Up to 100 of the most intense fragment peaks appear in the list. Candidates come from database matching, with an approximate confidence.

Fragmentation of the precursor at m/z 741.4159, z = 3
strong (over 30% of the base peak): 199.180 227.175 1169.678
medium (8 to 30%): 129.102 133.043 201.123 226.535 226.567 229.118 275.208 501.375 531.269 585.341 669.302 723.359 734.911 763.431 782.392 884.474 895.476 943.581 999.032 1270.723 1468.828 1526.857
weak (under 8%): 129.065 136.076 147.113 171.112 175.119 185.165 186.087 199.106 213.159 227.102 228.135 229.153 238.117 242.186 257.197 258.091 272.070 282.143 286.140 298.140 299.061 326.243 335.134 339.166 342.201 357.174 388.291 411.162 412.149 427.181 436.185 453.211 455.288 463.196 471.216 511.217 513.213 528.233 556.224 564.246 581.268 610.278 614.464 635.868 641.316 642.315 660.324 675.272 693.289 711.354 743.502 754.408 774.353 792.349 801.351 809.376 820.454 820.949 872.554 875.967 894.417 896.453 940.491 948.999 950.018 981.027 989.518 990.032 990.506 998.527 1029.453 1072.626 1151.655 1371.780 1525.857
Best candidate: IIVEGANGPTTPEAEEILIKK
Confidence in the match: 99%
Chemical formula: C99H168N24O33; Intensity explained: 71%; Bonds covered: 18 of 20; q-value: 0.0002; From protein: Glutamate dehydrogenase (CBS1_04315, A0ABX5QRC7); Position in protein: 321-341; Residues the ladder does not order: G5-A6
Identified fragments: 129.07 is int(GA), 129.10 is y1-18, 147.11 is y1, 171.11 is int(PT-28), 185.17 is int(IV-28), 186.09 is int(AN), 199.11 is int(PT), 199.18 is a2, 201.12 is int(VE-28), 213.16 is int(IV), 227.10 is int(PE), 227.18 is b2, 229.12 is int(VE), 242.19 is int(IK), 257.20 is y2-18, 275.21 is y2, 286.14 is int(VEG), 298.14 is int(PEA), 326.24 is b3, 342.20 is int(IVE), 357.17 is int(VEGA), 388.29 is y3, 427.18 is int(PEAE), 455.29 is b4, 501.38 is y4, 556.22 is int(PEAEE), 585.34 is y10^2, 614.46 is y5, 635.87 is y11^2, 734.91 is y13^2, 743.50 is y6, 754.41 is b8, 763.43 is y14^2, 820.45 is y15^2, 820.95 is y15^2+i, 872.55 is y7, 875.97 is y17-17^2, 884.47 is y17^2, 940.49 is y18-17^2, 943.58 is y8, 949.00 is y18^2, 989.52 is y19-18^2, 998.53 is y19^2, 999.03 is y19^2+i, 1072.63 is y9, 1151.66 is y10-18, 1169.68 is y10, 1270.72 is y11, 1371.78 is y12, 1468.83 is y13, 1525.86 is y14, 1526.86 is y14+i

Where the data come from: Organism: Fervidobacterium changbaicum. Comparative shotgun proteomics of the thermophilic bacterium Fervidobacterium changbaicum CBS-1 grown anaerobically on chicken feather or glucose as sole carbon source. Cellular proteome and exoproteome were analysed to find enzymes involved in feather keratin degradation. The sample: strain: CBS-1; genome: CP026721. Protein cleavage by trypsin. The data come from Orbitrap Exploris 480.